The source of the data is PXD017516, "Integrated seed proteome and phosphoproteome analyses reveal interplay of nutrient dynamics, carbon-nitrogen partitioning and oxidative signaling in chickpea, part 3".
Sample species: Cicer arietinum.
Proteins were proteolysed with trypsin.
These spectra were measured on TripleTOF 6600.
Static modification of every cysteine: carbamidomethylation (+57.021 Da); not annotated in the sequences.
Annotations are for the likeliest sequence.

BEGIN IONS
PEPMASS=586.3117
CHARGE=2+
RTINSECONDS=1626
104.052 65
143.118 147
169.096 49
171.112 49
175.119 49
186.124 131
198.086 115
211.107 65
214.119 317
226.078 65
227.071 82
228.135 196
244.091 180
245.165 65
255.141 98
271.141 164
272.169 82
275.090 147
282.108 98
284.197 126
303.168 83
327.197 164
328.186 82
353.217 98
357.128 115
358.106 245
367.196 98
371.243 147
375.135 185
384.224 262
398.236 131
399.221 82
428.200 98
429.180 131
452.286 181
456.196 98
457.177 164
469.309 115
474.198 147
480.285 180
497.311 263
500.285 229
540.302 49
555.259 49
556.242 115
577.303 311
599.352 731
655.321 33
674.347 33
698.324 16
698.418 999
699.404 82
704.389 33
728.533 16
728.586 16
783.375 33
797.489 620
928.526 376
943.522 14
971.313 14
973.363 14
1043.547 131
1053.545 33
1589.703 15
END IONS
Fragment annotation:
- 104.052: Imm-M
- 175.119: y1
- 226.078: b2-18
- 244.091: b2
- 255.141: y2-17
- 272.169: y2
- 328.186: int VVE
- 357.128: b3-18
- 358.106: b3-17
- 371.243: y3
- 375.135: b3
- 456.196: b4-18
- 457.177: b4-17
- 474.198: b4
- 500.285: y4
- 555.259: b5-18
- 556.242: b5-17
- 577.303: p-18(2+)
- 599.352: y5
- 655.321: b6-17
- 698.418: y6
- 783.375: b7-18
- 797.489: y7
- 928.526: y8
- 1043.547: y9
Likeliest peptide: QDMVVVEVPR
Reliability: 0.99
Other candidates: n/a
Mods: none
Theoretical neutral mass: 1170.6067 Da
Matched intensity: 57%
Bond coverage: 9 of 9
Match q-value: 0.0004